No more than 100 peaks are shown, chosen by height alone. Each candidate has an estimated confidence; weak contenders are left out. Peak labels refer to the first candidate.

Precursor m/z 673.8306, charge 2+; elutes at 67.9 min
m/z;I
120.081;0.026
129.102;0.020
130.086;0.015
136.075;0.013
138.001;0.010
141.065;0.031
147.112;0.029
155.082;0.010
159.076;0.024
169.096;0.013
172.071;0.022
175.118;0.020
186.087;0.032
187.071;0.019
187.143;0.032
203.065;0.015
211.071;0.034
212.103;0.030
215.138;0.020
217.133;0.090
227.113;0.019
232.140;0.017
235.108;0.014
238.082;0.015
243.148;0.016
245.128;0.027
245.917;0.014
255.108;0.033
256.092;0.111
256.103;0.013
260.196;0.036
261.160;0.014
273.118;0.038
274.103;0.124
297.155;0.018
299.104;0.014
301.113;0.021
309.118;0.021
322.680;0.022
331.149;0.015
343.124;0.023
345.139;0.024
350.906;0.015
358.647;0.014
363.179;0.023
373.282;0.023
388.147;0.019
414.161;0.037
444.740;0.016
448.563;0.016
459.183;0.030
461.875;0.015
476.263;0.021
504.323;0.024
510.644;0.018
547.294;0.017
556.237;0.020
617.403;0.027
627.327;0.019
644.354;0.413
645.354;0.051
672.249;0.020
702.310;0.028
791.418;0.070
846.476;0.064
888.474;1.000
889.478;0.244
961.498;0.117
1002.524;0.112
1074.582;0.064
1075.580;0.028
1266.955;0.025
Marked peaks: 175.118 [y1], 232.140 [y2], 363.179 [y3], 476.263 [y4], 644.354 [y6], 322.680 [y6^2], 791.418 [y7], 888.474 [y8], 444.740 [y8^2], 1002.524 [y9], 159.076 [b2], 274.103 [b3], 345.139 [b4], 459.183 [b5], 556.237 [b6], 627.327 [y6-NH3], 141.065 [b2-H2O], 256.092 [b3-H2O], 169.096 [internal PA], 186.087 [internal AN], 187.071 [internal DA], 203.065 [internal SD], 212.103 [internal NP], 217.133 [internal PF-CO], 245.128 [internal PF], 301.113 [internal DAN], 388.147 [internal SDAN], 120.081 [immonium F], 645.354 [y6+i], 889.478 [y8+i]
Putative peptide: ASDANPFPALMGR
P(correct): 99%
Modified residues: none; Molecular formula: C58H91N17O18S; Calculated monoisotopic mass: 1345.6449 Da; Precursor mass error: +1.3 ppm; Explained intensity: 72%; Bonds covered: 10 of 12; Protein: Glutamate synthase (THSYN_22505, A0A2K8UD26); Residues whose order the peaks leave open: A1-S2, P8-A9

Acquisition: Organism: Candidatus Thiodictyon syntrophicum str. Cad16. Recorded for this sample: strain: Cad16T; genome: GCA_002813775.1; material: cells from in situ dialysis bag culture; medium: autotrophic Pfennig's medium II; setting: Lake Cadagno chemocline, in situ. Proteolysis: trypsin. Instrument: Q Exactive (fragmentation by HCD).